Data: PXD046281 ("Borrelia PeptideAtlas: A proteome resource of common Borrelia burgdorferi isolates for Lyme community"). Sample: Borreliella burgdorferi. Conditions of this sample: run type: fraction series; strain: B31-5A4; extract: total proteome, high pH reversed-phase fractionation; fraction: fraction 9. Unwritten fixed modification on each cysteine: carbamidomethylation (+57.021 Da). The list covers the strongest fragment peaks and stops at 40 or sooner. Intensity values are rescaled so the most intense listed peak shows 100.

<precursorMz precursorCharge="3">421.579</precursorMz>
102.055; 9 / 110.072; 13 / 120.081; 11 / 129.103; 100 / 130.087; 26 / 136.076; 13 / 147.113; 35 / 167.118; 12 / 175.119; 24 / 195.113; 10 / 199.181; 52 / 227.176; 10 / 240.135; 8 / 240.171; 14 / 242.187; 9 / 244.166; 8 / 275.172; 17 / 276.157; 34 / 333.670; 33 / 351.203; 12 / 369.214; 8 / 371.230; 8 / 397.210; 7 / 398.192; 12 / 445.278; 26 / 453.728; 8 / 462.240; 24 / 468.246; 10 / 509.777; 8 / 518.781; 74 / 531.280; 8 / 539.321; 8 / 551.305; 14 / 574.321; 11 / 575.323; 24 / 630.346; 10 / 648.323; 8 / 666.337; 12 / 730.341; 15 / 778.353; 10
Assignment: LILKEN[Deamidated]GYRR
ID confidence: 0.99
Elemental formula: C56H95N17O16; Monoisotopic mass: 1261.7143 Da; Neutral mass: 1261.715 Da
Assignments:
ion	m/z
y1	175.119
y4	551.305
y4++	276.157
y5	666.337
y5++	333.670
y6++	398.192
y7++	462.240
y8++	518.781
y9++	575.323
b2	227.176
y6-NH3	778.353
y7-NH3++	453.728
y8-H2O++	509.777
a2	199.181
int(LK)	242.187
int(LKE)	371.230
imm. E	102.055
imm. Y	136.076